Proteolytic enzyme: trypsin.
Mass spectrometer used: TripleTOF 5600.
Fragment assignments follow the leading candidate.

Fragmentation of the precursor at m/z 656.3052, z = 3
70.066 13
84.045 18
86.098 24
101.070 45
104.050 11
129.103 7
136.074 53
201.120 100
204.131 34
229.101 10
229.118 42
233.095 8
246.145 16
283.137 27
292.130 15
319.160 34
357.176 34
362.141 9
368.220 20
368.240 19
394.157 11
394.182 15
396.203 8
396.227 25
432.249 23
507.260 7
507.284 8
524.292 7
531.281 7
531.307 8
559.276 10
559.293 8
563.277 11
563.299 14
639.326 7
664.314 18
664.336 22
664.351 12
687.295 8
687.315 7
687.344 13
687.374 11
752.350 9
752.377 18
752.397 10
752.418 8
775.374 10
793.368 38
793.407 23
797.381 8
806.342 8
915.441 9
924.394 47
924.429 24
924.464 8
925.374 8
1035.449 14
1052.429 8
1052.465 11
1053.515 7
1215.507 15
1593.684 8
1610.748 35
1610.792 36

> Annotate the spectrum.
70.066	P immonium
84.045	E-H2O immonium
86.098	L/I immonium
101.070	Q immonium
129.103	y1-H2O
136.074	Y immonium
201.120	a2
204.131	y2
229.118	b2
233.095	int TM
283.137	int QPG
292.130	int YQ
319.160	y3
357.176	b3
362.141	int MET
396.227	int IQPG
432.249	y4
559.293	int PGAGLY
563.277	y5
639.326	b7
664.336	y6
752.397	b8
775.374	y7-H2O
793.368	y7
797.381	y15-NH3^2
915.441	b9
924.429	y8
1035.449	y9-NH3
1052.465	y9
1215.507	y10
1593.684	y15-NH3
1610.748	y15

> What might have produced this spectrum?
DIQPGAGLYQMETMLDGK
ID confidence: firm, 99%

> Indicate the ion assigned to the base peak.
m/z 201.120 corresponds to a2, i.e. the first 2 residues (DI), charge 1+, minus CO.

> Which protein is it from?
ATP:cob(I)alamin adenosyltransferase (Lreu_1736, A5VMA1, Limosilactobacillus reuteri), residues 94 to 111.

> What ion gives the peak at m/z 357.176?
That peak, m/z 357.176, is b3: the first 3 residues (DIQ), charge 1+.